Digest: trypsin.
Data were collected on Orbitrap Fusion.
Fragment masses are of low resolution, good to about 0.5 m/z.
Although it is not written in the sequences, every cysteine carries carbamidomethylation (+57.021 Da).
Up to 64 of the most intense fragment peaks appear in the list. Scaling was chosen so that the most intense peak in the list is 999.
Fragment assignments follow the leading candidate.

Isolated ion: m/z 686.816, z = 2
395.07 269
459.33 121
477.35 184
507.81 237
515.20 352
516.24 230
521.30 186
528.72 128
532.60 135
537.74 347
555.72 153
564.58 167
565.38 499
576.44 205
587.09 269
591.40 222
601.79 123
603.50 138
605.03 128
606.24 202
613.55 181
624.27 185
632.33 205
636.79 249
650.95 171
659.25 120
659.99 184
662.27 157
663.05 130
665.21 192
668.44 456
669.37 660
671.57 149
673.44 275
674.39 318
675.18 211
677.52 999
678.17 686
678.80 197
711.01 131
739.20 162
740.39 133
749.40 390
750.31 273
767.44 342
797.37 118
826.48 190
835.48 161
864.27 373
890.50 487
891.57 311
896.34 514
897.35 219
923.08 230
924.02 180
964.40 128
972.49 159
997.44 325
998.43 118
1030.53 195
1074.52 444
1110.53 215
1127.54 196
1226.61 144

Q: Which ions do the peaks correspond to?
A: 591.40 y5 | 662.27 y6 | 749.40 y7 | 896.34 y8 | 997.44 y9 | 1110.53 y10 | 613.55 y11++ | 477.35 b4 | 624.27 b5 | 1226.61 b11 | 459.33 b4-H2O | 606.24 b5-H2O | 677.52 precursor-H2O++ | 897.35 y8 isotope | 998.43 y9 isotope

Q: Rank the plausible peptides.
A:
  FDLTFSAEDEAK (prob. 99%)

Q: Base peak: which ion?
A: m/z 677.52 is precursor-H2O++: the whole peptide after loss of water.

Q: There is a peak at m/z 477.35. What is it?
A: The m/z 477.35 peak is b4, meaning the first 4 residues (FDLT), charge 1+.